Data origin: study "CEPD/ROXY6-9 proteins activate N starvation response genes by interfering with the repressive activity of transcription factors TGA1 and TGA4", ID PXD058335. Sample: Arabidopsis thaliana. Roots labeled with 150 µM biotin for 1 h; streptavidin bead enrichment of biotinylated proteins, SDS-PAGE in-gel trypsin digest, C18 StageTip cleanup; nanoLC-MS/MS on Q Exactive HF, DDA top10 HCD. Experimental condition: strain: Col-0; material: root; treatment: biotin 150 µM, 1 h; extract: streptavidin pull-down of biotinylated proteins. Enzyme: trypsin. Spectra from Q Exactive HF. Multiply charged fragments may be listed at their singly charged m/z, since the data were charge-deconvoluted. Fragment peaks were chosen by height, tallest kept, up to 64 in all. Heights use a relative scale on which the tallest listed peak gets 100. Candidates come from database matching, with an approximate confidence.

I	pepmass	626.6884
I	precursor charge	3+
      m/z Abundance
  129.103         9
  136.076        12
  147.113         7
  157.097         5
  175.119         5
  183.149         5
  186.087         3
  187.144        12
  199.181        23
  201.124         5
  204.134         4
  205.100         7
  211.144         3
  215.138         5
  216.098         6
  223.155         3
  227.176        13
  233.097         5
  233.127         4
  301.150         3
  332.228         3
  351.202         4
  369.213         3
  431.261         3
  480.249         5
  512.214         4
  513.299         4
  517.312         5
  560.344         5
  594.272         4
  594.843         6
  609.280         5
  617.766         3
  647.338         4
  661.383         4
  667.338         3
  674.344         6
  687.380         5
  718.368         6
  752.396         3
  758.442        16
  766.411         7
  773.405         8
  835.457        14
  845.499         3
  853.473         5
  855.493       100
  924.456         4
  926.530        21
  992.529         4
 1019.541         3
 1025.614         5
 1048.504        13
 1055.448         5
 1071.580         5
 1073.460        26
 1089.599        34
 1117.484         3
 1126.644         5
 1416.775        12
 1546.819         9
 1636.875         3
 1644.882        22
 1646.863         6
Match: IIEEGPITVAPPETVK[Carbamidomethyl]K
ID confidence: likely, 75%
Measured neutral mass: 1877.043 Da
Peak labels:
147.113	y(1)
332.228	y(2)
661.383	y(5)
758.442	y(6)
855.493	y(7)
926.530	y(8)
1025.614	y(9)
513.299	y(9) 2+
1126.644	y(10)
227.176	b(2)
853.473	b(8)
1546.819	b(15)
129.103	y(1)-H2O
835.457	b(8)-H2O
199.181	a(2)
183.149	internal PI-CO
187.144	internal IT-CO
201.124	internal TV
211.144	internal PI
215.138	internal IT
369.213	internal GPIT